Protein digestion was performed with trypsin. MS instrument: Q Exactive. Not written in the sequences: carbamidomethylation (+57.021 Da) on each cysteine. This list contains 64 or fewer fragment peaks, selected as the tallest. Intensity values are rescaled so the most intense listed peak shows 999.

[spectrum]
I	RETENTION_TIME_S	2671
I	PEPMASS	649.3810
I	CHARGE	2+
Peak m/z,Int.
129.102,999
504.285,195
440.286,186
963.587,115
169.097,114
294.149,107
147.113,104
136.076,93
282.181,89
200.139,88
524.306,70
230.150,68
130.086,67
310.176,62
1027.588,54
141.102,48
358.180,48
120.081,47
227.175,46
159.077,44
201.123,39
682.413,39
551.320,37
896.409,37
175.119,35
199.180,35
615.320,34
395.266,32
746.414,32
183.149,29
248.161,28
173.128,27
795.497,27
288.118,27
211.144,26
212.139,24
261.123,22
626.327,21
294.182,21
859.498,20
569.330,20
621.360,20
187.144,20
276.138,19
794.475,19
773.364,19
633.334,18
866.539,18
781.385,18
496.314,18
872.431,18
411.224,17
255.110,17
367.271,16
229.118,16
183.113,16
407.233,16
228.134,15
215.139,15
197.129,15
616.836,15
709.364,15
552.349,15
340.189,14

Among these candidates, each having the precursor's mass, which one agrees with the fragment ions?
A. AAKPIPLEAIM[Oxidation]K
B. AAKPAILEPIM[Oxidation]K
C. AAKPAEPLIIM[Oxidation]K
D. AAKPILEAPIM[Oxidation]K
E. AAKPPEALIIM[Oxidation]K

B. For the b and y ions, the match counts are 4 for A, 10 for B, 5 for C, 6 for D and 4 for E.

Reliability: 0.98
What each peak is: 129.10 y1-H2O; 504.29 y4; 440.29 y4-CH4SO; 963.59 y9-CH4SO; 294.15 y2; 147.11 y1; 230.15 y2-CH4SO; 130.09 y1-NH3; 1027.59 y9; 682.41 y6-CH4SO; 615.32 y5-H2O; 746.41 y6; 795.50 y7-CH4SO; 859.50 y7; 569.33 y5-CH4SO; 276.14 y2-H2O; 794.48 b8; 633.33 y5; 866.54 y8-CH4SO; 407.23 y3; 552.35 b6